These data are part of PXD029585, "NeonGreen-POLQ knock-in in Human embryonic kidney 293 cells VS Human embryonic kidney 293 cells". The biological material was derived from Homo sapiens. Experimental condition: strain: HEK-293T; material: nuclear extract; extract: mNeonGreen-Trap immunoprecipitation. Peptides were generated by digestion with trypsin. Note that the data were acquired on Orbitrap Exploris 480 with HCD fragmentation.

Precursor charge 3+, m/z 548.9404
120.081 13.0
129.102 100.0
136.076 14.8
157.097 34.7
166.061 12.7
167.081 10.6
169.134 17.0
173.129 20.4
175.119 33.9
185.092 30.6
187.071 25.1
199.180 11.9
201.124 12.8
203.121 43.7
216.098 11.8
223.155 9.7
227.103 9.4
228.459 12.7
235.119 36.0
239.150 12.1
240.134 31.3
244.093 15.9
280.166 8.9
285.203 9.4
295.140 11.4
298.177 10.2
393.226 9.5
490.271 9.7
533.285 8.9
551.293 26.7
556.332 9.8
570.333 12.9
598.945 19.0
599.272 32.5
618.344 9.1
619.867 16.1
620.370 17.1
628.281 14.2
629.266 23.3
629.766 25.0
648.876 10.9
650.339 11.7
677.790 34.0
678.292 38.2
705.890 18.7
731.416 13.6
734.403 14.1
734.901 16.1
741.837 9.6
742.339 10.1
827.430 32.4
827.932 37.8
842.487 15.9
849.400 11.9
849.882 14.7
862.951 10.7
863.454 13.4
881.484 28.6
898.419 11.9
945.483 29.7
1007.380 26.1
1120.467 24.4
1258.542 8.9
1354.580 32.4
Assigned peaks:
* 175.119 = y1 +R
* 945.483 = y8
* 650.339 = y11(2+) +PEK
* 295.140 = y5-18(2+)
* 881.484 = y8-64
* 618.344 = y11-64(2+)
* 203.121 = a2
Hits: {"MVDPEKPQLGM[Oxidation]IDR": "uncertain, 60%", "something else": "uncertain, 40%"}